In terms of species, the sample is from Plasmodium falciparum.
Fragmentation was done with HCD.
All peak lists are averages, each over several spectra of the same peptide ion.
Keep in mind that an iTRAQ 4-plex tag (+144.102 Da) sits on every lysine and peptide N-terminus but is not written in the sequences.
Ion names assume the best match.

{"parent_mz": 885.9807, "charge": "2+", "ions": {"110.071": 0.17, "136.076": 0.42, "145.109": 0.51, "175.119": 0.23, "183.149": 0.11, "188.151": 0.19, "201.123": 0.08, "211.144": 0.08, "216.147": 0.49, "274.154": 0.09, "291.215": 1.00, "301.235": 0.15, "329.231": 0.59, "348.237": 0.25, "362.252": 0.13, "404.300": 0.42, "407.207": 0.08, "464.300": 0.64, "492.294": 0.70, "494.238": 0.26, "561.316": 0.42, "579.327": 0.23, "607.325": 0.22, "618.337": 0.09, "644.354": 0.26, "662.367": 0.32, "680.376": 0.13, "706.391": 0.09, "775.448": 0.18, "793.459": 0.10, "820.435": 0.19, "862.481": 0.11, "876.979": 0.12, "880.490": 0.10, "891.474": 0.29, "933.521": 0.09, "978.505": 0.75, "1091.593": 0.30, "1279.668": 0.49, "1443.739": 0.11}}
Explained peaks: y1 = 175.119, y3 = 407.207, y4 = 494.238, y5 = 607.325, y6 = 706.391, y7 = 820.435, y8 = 891.474, y9 = 978.505, y10 = 1091.593, y12 = 1279.668, b1 = 216.147, b2 = 329.231, b3 = 492.294, b4 = 579.327, b5 = 680.376, b6 = 793.459, b7 = 880.490, b4-H2O = 561.316, b5-H2O = 662.367, b6-H2O = 775.448, b7-H2O = 862.481, b8-H2O = 933.521, a1 = 188.151, a2 = 301.235, a3 = 464.300, prec-H2O++ = 876.979, internal LS = 201.123, Y immonium = 136.076, tag ion = 145.109
Peptide: ALYSTLSANVLSTMR [very strong]
Modifications: only the fixed ones
Elemental formula: C74[13C]3H131N20[15N]O24S
Theoretical neutral mass: 1769.9468 Da
Backbone bonds with an ion: 13 of 14